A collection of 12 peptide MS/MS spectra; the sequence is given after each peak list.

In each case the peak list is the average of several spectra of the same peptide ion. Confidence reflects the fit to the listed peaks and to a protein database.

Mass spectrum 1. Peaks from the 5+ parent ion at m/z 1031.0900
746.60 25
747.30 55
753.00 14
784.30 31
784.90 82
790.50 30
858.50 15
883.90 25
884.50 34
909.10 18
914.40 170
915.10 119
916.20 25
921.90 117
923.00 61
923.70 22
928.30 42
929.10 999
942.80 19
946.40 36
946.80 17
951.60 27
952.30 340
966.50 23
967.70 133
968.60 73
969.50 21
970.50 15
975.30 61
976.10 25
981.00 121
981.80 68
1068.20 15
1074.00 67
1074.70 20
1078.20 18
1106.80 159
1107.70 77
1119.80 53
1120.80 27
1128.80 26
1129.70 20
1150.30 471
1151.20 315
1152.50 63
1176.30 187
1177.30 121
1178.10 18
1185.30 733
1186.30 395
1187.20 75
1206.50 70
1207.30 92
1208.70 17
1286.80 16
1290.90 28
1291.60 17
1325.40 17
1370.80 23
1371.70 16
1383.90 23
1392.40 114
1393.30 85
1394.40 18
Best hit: TTLNGEGLQHEDGHSHIQSLTIPNC[+57.0215]ISYDPAYAYEVAVIMHDGLER [highly likely, 90%]
Modified residues: carbamidomethylation on C25; Theoretical neutral mass: 5150.4138 Da; Backbone bonds with an ion: 5 of 45
Matched peaks: 967.70 y17++ | 981.00 b27+++ | 1106.80 y19++ | 1150.30 y20++ | 1176.30 b22-H2O++ | 1185.30 b22++ | 1370.80 b25++ | 1392.40 y24++

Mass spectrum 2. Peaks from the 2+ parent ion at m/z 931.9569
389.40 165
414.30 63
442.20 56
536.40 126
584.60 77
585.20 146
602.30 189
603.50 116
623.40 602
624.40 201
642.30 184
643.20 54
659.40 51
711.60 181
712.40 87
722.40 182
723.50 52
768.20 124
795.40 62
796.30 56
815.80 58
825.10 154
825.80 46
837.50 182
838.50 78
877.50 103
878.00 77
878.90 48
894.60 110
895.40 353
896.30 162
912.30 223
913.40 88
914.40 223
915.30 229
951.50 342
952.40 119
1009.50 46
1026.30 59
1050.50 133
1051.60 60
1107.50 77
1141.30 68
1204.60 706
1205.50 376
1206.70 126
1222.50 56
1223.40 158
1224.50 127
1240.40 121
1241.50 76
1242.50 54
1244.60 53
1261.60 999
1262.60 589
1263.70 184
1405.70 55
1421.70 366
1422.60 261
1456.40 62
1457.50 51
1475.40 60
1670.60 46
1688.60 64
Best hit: VDNLC[+57.0215]GPGVNDVSFTLR [almost certain, 99%]
Modified residues: carbamidomethylation on C5; Theoretical neutral mass: 1861.8992 Da; Backbone bonds with an ion: 13 of 16
Matched peaks: 389.40 y3 | 414.30 a4 | 442.20 b4 | 536.40 y4 | 585.20 b5-NH3 | 602.30 b5 | 623.40 y5 | 624.40 y5 13C | 642.30 b6-NH3 | 643.20 b6-NH3 13C | 659.40 b6 | 711.60 y13++ | 722.40 y6 | 723.50 y6 13C | 768.20 y14++ | 795.40 b8-H2O | 825.10 y15++ | 837.50 y7 | 838.50 y7 13C | 895.40 b9-NH3 | 896.30 b9-NH3 13C | 912.30 b9 | 913.40 b9 13C | 951.50 y8 | 952.40 y8 13C | 1009.50 b10-NH3 | 1050.50 y9 | 1051.60 y9 13C | 1107.50 y10 | 1204.60 y11 | 1205.50 y11 13C | 1222.50 b12-H2O | 1244.60 y12-NH3 | 1261.60 y12 | 1262.60 y12 13C | 1421.70 y13 | 1422.60 y13 13C

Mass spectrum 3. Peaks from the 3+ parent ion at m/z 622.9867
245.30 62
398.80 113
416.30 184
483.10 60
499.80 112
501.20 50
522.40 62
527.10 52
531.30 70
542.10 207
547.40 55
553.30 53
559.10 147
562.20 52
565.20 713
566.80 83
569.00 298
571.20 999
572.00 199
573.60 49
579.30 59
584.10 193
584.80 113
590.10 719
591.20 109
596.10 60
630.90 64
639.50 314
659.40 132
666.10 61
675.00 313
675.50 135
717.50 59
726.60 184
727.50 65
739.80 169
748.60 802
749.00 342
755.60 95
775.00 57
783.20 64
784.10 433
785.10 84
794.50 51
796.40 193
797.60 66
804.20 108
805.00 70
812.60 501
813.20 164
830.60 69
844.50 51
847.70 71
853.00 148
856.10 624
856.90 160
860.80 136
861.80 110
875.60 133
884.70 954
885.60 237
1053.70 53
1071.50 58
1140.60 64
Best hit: VGSGAFAHSSGIHQDGVLK [almost certain, 99%]
Modified residues: none; Theoretical neutral mass: 1865.9384 Da; Backbone bonds with an ion: 13 of 18
Matched peaks: 398.80 y7++ or b9-H2O++ | 416.30 y4 | 501.20 b6-H2O | 531.30 y5 | 542.10 y16+++ | 571.20 y11++ or y17+++ | 590.10 y18+++ or b7 | 639.50 y12++ | 659.40 y6 | 675.00 y13++ | 717.50 b15-H2O++ | 726.60 b15++ | 748.60 y14++ | 775.00 y15-H2O++ | 784.10 y15++ | 796.40 y7 | 797.60 y7 13C | 804.20 b17++ or y16-NH3++ | 812.60 y16++ | 856.10 y17++ | 860.80 b18++ | 875.60 y18-H2O++ | 884.70 y18++ | 1071.50 b12 | 1140.60 y11

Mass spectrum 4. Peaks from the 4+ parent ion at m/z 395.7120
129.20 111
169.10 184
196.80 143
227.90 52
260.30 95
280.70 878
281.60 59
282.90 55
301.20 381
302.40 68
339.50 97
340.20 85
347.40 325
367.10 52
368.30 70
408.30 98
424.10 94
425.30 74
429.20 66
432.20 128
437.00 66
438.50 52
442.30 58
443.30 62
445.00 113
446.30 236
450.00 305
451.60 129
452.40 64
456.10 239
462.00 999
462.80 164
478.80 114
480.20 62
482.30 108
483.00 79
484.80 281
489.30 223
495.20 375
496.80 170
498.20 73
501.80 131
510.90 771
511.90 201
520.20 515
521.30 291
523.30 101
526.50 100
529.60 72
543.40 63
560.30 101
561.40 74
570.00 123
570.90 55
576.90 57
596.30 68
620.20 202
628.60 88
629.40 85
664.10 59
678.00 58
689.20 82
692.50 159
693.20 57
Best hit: PVGSTVHNVEMKPGK [almost certain, 99%]
Modified residues: none; Theoretical neutral mass: 1578.8188 Da; Backbone bonds with an ion: 12 of 14
Matched peaks: 129.20 y1-H2O | 169.10 a2 | 280.70 y5++ | 301.20 y3 | 347.40 y9+++ | 429.20 y4 | 442.30 b5 | 446.30 b9++ | 451.60 y8++ | 462.00 y13+++ | 478.80 b14+++ | 495.20 y14+++ | 510.90 b10++ | 520.20 y9++ | 523.30 b6-H2O | 560.30 y5 | 570.00 y10++ | 620.20 y11++ | 664.10 y12++ | 689.20 y6 or b13++ | 692.50 y13++

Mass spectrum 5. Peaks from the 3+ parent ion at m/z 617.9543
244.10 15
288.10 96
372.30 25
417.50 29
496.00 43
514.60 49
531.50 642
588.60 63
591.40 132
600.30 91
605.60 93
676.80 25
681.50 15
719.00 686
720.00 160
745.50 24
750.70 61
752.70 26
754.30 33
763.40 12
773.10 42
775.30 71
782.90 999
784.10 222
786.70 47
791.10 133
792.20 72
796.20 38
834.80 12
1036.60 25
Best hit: TWGAPYDPHAFLSSM[+15.9949]R [highly likely, 90%]
Modified residues: oxidation on M15; Theoretical neutral mass: 1850.8410 Da; Backbone bonds with an ion: 6 of 15
Matched peaks: 288.10 b2 | 496.00 y4 | 531.50 y9++ | 588.60 y10++ | 719.00 y12++ | 754.30 y13++ | 773.10 b7-H2O | 782.90 y14++ | 791.10 b7 | 792.20 b7 13C

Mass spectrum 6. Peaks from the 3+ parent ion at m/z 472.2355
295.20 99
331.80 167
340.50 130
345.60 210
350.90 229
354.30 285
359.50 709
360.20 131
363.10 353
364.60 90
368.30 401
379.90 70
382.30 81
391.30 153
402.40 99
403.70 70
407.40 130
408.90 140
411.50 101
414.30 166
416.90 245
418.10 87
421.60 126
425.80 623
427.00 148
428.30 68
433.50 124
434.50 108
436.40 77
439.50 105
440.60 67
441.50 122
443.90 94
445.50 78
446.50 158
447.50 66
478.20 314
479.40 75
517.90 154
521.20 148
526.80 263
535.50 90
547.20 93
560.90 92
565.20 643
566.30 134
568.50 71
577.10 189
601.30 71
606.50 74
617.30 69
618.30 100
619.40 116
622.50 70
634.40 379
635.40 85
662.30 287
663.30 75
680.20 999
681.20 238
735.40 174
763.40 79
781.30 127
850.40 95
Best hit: VGHLNLTDSDTSR [almost certain, 99%]
Modified residues: none; Theoretical neutral mass: 1413.6848 Da; Backbone bonds with an ion: 6 of 12
Matched peaks: 340.50 y6++ | 363.10 y3 | 368.30 b7++ | 391.30 y7++ | 425.80 b8++ | 478.20 y4 | 479.40 y4 13C | 521.20 b5 | 526.80 b10++ | 547.20 y5-H2O | 565.20 y5 | 566.30 y5 13C | 617.30 b6-NH3 | 634.40 b6 | 635.40 b6 13C | 680.20 y6 | 681.20 y6 13C | 735.40 b7 | 781.30 y7 | 850.40 b8

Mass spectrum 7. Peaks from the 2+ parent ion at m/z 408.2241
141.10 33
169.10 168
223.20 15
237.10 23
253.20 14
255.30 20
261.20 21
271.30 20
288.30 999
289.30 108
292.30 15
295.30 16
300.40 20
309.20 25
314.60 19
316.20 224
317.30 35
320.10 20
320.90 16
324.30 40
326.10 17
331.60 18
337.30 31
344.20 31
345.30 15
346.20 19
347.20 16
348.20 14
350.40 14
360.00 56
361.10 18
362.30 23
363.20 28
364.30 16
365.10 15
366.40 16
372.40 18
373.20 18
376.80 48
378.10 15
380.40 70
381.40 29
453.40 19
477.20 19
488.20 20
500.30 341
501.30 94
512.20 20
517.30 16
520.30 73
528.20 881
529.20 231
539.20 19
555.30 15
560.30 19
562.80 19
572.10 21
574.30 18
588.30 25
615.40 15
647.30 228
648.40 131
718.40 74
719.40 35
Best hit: PAFPDIR [highly likely, 85%]
Modified residues: none; Theoretical neutral mass: 814.4337 Da; Backbone bonds with an ion: 4 of 6
Matched peaks: 141.10 a2 | 169.10 b2 | 288.30 y2 | 316.20 b3 | 324.30 y5++ | 500.30 y4 | 501.30 y4 13C | 528.20 b5 | 529.20 b5 13C | 647.30 y5 | 718.40 y6 | 719.40 y6 13C

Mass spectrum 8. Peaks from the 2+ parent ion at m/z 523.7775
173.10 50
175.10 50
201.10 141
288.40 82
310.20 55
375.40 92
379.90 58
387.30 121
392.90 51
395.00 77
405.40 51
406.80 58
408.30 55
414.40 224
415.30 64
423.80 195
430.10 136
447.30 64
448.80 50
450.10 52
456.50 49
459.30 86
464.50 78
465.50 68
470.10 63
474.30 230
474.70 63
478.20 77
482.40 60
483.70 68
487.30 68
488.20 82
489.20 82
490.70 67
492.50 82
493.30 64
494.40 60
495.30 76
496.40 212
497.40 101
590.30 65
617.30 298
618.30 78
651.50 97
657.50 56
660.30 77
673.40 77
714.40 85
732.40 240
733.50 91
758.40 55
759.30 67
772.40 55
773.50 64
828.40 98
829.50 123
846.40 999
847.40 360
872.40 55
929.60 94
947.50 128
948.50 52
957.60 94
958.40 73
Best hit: VTNDTEVIR [almost certain, 99%]
Modified residues: none; Theoretical neutral mass: 1045.5404 Da; Backbone bonds with an ion: 7 of 8
Matched peaks: 173.10 a2 | 175.10 y1 | 201.10 b2 | 387.30 y3 | 423.80 y7++ | 430.10 b4 | 474.30 y8++ | 617.30 y5 | 618.30 y5 13C | 660.30 b6 | 714.40 y6-H2O | 732.40 y6 | 733.50 y6 13C | 759.30 b7 | 828.40 y7-H2O | 846.40 y7 | 847.40 y7 13C | 872.40 b8 | 947.50 y8 | 948.50 y8 13C

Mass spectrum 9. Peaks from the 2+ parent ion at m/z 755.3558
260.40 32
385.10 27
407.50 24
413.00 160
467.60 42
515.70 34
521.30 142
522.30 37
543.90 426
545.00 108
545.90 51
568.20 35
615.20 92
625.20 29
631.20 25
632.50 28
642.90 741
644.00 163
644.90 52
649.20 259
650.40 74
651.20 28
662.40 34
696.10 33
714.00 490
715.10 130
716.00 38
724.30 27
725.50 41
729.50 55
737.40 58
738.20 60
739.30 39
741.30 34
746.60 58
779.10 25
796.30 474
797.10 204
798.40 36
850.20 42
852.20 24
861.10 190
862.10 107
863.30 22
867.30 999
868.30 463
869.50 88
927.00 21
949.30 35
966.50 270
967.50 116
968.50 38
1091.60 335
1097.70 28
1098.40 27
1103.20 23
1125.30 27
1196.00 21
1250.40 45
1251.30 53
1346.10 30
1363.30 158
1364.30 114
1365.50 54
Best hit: Q[-17.0265]DDAMVAFQNFIK [almost certain, 99%]
Modified residues: cyclisation to pyroglutamate on Q1; Theoretical neutral mass: 1508.6970 Da; Backbone bonds with an ion: 9 of 12
Matched peaks: 385.10 a4 | 413.00 b4 | 521.30 y4 | 522.30 y4 13C | 543.90 b5 | 545.00 b5 13C | 615.20 a6 | 625.20 b6-H2O | 631.20 y5-H2O | 649.20 y5 | 696.10 b7-H2O | 714.00 b7 | 715.10 b7 13C | 796.30 y6 | 850.20 y7-NH3 | 861.10 b8 | 862.10 b8 13C | 867.30 y7 | 868.30 y7 13C | 949.30 y8-NH3 | 966.50 y8 | 967.50 y8 13C | 1103.20 b10 | 1250.40 b11 | 1363.30 b12 | 1364.30 b12 13C

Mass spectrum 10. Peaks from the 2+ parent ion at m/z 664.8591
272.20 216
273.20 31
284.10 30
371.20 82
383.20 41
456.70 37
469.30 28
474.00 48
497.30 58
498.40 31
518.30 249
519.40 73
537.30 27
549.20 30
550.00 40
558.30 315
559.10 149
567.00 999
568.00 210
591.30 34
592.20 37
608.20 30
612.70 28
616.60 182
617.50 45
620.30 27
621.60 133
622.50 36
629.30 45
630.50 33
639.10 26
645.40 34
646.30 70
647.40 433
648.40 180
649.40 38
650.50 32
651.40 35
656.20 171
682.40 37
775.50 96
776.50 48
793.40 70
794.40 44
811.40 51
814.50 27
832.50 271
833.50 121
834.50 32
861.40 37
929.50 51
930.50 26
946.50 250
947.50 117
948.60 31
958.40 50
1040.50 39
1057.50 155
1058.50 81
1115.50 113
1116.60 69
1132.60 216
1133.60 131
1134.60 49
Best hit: PVWNGKEFVPR [almost certain, 99%]
Modified residues: none; Theoretical neutral mass: 1327.7037 Da; Backbone bonds with an ion: 9 of 10
Matched peaks: 272.20 y2 | 371.20 y3 | 383.20 b3 | 469.30 a4 | 497.30 b4 | 518.30 y4 | 519.40 y4 13C | 537.30 b5-NH3 | 567.00 y9++ | 616.60 y10++ | 629.30 y5-H2O | 647.40 y5 | 648.40 y5 13C | 656.20 precursor-H2O++ | 682.40 b6 | 775.50 y6 | 776.50 y6 13C | 793.40 b7-H2O | 811.40 b7 | 814.50 y7-H2O | 832.50 y7 | 833.50 y7 13C | 929.50 y8-NH3 | 946.50 y8 | 947.50 y8 13C | 958.40 b8 | 1040.50 b9-NH3 | 1057.50 b9 | 1058.50 b9 13C | 1115.50 y9-NH3 | 1116.60 y9-NH3 13C | 1132.60 y9 | 1133.60 y9 13C

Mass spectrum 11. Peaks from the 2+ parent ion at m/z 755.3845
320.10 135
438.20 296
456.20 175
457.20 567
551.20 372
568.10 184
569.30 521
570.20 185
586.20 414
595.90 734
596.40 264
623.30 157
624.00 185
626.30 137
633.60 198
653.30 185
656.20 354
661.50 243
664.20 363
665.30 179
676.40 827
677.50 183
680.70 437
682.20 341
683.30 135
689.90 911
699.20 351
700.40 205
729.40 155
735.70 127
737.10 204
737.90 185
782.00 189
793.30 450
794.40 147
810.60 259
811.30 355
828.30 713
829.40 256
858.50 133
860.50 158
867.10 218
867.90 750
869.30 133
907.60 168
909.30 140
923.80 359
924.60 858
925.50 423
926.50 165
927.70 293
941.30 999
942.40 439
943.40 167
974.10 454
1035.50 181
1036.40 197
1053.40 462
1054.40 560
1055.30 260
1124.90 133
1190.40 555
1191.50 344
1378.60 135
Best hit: TGPEAILELEHMGL [almost certain, 99%]
Modified residues: none; Theoretical neutral mass: 1508.7545 Da; Backbone bonds with an ion: 9 of 13
Matched peaks: 320.10 y3 | 438.20 b5-H2O | 456.20 b5 | 457.20 y4 | 551.20 b6-H2O | 568.10 y5-H2O | 569.30 b6 | 570.20 b6 13C | 586.20 y5 | 595.90 b11++ | 676.40 y12++ | 682.20 b7 | 683.30 b7 13C | 689.90 b13++ | 699.20 y6 | 793.30 b8-H2O | 794.40 b8-H2O 13C | 811.30 b8 | 828.30 y7 | 829.40 y7 13C | 941.30 y8 | 942.40 y8 13C | 1035.50 b10-H2O | 1053.40 b10 | 1054.40 y9 | 1055.30 y9 13C | 1190.40 b11 | 1191.50 b11 13C | 1378.60 b13

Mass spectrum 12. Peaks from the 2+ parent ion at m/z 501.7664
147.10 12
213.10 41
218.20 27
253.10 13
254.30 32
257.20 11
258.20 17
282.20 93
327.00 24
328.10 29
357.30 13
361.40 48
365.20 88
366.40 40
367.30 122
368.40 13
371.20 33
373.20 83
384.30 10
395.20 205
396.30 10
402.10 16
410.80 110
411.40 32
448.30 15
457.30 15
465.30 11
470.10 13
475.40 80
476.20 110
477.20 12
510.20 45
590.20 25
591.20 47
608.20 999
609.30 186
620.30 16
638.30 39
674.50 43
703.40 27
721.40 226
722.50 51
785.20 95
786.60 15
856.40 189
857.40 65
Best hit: Q[-17.0265]AVLDQFAK [almost certain, 99%]
Modified residues: cyclisation to pyroglutamate on Q1; Theoretical neutral mass: 1001.5182 Da; Backbone bonds with an ion: 7 of 8
Matched peaks: 147.10 y1 | 218.20 y2 | 282.20 b3 | 361.40 y6++ | 365.20 y3 | 367.30 a4 | 395.20 b4 | 396.30 b4 13C | 410.80 y7++ | 476.20 y4-NH3 | 477.20 y4-NH3 13C | 510.20 b5 | 590.20 y5-H2O | 591.20 y5-NH3 | 608.20 y5 | 609.30 y5 13C | 620.30 b6-H2O | 638.30 b6 | 703.40 y6-H2O | 721.40 y6 | 722.50 y6 13C | 856.40 b8 | 857.40 b8 13C

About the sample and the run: Sample origin: Escherichia coli. Frag. method: CID. Fragment m/z values are accurate only to about 0.5.